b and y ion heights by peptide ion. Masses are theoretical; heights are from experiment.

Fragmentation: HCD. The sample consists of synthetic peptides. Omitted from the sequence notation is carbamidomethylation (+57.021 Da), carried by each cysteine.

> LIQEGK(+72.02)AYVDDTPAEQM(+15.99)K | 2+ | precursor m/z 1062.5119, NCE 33
1383.610; I=30 y12
1312.573; I=27 y11
1149.509; I=30 y10
1050.441; I=39 y9
935.414; I=18 y8
820.387; I=28 y7
719.339; I=100 y6
622.286; I=9 y5
551.249; I=21 y4
484.277; I=11 b4
422.207; I=22 y3
355.234; I=32 b3
294.148; I=21 y2
227.175; I=24 b2
147.113; I=11 y1

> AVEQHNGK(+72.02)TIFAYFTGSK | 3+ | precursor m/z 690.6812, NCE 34
1505.763; I=3 y13
1391.721; I=3 y12
1334.699; I=1 y11
1150.585; I=5 b10
1134.583; I=16 y10
1037.501; I=19 b9
1033.535; I=17 y9
962.465; I=3 b17 2+
950.465; I=4 y16 2+
936.453; I=20 b8
920.451; I=100 y8
821.915; I=5 y14 2+
773.383; I=62 y7
736.337; I=12 b7
702.346; I=55 y6
679.316; I=10 b6
565.273; I=6 b5
539.282; I=40 y5
519.254; I=8 b9 2+
517.271; I=2 y9 2+
468.730; I=4 b8 2+
460.729; I=2 y8 2+
428.214; I=2 b4
392.214; I=43 y4
351.676; I=1 y6 2+
300.155; I=3 b3
291.166; I=24 y3
283.140; I=5 b5 2+
270.145; I=1 y5 2+
234.145; I=9 y2
171.113; I=27 b2
147.113; I=10 y1

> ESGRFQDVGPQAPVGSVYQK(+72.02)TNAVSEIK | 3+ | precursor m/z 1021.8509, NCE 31
1791.949; I=43 y16
1694.896; I=7 y15
1612.771; I=15 b16
1595.828; I=56 y14
1468.718; I=17 b14
1352.706; I=27 y11
1317.674; I=13 y24 2+
1294.641; I=35 b24 2+
1272.597; I=87 b12
1201.560; I=44 b11
1189.642; I=13 y10
1152.566; I=4 b21 2+
1073.063; I=22 y20 2+
1061.584; I=74 y9
976.448; I=84 b9
919.427; I=68 b8
896.478; I=100 y16 2+
861.468; I=43 y8
856.424; I=10 b17 2+
820.358; I=42 b7
806.889; I=21 b16 2+
760.420; I=21 y7
734.863; I=22 b14 2+
705.331; I=30 b6
676.856; I=34 y11 2+
636.802; I=39 b12 2+
575.340; I=45 y5
537.254; I=9 b10 2+
531.295; I=40 y9 2+
488.728; I=8 b9 2+
476.271; I=80 y4
460.217; I=50 b8 2+
260.197; I=17 y2
147.113; I=44 y1